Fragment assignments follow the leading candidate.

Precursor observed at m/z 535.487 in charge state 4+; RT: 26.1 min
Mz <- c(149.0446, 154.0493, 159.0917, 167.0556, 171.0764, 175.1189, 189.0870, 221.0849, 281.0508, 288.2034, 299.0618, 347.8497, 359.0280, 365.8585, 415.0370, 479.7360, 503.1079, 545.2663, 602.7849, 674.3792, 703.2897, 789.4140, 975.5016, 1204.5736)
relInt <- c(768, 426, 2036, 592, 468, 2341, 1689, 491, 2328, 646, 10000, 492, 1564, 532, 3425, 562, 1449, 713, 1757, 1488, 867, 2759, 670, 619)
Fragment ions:
159.09 W immonium
175.12 y1+
189.09 a2+
288.20 y2+
479.74 y7-NH3++
545.27 y8++
602.78 y9++
674.38 y5+
703.29 b6+
789.41 y6+
975.50 y7+
1204.57 y9+
Shortlist:
1. SEKENDTMDNWDEEKLR [very strong]
Modified residues: none; Molecular formula: C87H135N25O36S; Calculated mass: 2137.9222 Da; Intensity explained: 42%; Bond coverage: 8 of 16; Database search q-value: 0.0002; Neutral mass: 2137.919 Da; Residues whose order the peaks leave open: S1-D6, T7-M8, E13-K15

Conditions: The sample under study is from Saccharomyces cerevisiae. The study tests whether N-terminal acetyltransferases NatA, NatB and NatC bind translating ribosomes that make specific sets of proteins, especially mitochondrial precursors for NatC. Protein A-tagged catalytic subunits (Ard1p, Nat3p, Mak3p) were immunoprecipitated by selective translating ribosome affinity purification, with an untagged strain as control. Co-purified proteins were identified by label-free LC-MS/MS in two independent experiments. The sample: strain: BY4741; material: cells; genotype: ARD1-protein A tagged; treatment: bait Ard1p (NatA); extract: IgG affinity purification of translating ribosomes (sel-TRAP). Digested with trypsin. Instrument: Q Exactive (fragmentation by HCD).